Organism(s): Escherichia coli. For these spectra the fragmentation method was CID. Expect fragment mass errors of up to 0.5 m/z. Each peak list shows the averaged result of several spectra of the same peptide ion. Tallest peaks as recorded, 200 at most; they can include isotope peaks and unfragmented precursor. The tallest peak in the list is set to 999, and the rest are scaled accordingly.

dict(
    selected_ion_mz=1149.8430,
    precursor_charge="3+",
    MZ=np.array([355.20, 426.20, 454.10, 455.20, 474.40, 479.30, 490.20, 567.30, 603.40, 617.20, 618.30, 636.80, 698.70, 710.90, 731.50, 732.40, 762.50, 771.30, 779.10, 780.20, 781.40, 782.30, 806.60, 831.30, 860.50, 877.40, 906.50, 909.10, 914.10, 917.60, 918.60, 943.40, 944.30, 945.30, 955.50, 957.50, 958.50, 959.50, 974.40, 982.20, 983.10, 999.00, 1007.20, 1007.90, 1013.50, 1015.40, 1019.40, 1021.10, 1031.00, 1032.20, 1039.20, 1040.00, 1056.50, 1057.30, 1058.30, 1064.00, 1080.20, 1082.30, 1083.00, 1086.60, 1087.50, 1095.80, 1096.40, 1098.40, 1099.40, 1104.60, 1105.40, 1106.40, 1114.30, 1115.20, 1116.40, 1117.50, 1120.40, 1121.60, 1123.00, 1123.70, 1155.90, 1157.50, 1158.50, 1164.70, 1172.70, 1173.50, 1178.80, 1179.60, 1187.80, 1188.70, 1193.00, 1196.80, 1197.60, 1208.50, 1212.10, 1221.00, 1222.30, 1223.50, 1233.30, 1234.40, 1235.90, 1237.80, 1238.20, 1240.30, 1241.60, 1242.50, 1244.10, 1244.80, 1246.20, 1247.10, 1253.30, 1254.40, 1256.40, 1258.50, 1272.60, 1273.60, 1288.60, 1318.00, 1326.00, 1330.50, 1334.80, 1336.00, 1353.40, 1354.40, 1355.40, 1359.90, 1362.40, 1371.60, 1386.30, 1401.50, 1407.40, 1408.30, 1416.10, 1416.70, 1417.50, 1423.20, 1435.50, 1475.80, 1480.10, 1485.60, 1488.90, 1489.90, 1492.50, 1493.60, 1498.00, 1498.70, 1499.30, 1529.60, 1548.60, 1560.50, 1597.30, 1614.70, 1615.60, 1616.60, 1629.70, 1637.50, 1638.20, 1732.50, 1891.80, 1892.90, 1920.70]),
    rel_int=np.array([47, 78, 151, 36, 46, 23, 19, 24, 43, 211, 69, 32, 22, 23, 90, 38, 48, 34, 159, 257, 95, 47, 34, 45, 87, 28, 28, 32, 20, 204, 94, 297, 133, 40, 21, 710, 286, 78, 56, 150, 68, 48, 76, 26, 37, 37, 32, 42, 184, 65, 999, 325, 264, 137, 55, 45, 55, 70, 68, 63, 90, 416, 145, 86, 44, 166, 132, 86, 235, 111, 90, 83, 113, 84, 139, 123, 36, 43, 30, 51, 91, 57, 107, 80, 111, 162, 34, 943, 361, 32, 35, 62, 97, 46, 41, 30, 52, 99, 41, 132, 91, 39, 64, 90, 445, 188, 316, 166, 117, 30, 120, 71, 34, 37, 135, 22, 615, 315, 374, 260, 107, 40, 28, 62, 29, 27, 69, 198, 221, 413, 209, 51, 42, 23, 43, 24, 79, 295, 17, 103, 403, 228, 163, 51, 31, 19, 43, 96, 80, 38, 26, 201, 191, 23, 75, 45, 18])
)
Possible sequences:
1) Q(-17.03)ENVYYYITTLNENYHM(+15.99)PAM(+15.99)PEGAEEGIR | high
Mods: cyclisation to pyroglutamate on Q1, oxidation on M17 and oxidation on M20 | Chemical formula: C151H219N37O52S2 | Calculated mass: 3446.5071 Da | Cleavages seen: 18 of 28 | Protein match: Pyruvate dehydrogenase E1 component (aceE, P0AFG8) | Location: 683-711 | Species: Escherichia coli | Stretches of unproven order: Q1-N3, N14-Y15, H16-M17, P18-A19, P21-E22, G23-A24, E26-I28
Annotated peaks:
| m/z | ion |
|---|---|
| 355.20 | b3 |
| 454.10 | b4 |
| 455.20 | b4+i |
| 474.40 | y4 |
| 603.40 | y5 |
| 617.20 | b5 |
| 618.30 | b5+i |
| 636.80 | y12^2 |
| 731.50 | y7 |
| 732.40 | y7+i |
| 779.10 | y14^2 |
| 780.20 | b6 |
| 860.50 | y8 or y15^2 |
| 917.60 | y16^2 |
| 943.40 | b7 |
| 944.30 | b7+i |
| 957.50 | y9 |
| 958.50 | y9+i |
| 982.20 | y17^2 |
| 1039.20 | y18^2 |
| 1056.50 | b8 |
| 1057.30 | b8+i |
| 1087.50 | y10-17 |
| 1095.80 | y19^2 |
| 1104.60 | y10 |
| 1105.40 | y10+i |
| 1172.70 | b19^2 |
| 1196.80 | y21^2 |
| 1241.60 | b10-17 |
| 1242.50 | b10-17+i |
| 1246.20 | b20^2 |
| 1253.30 | y22^2 |
| 1258.50 | b10 |
| 1272.60 | y12 |
| 1273.60 | y12+i |
| 1334.80 | y23^2 |
| 1371.60 | b11 |
| 1416.10 | y24^2 |
| 1423.20 | b24^2 |
| 1498.00 | y25^2 |
| 1614.70 | b13 |
| 1615.60 | b13+i |
| 1637.50 | b28^2 |
| 1891.80 | b15 |
| 1892.90 | b15+i |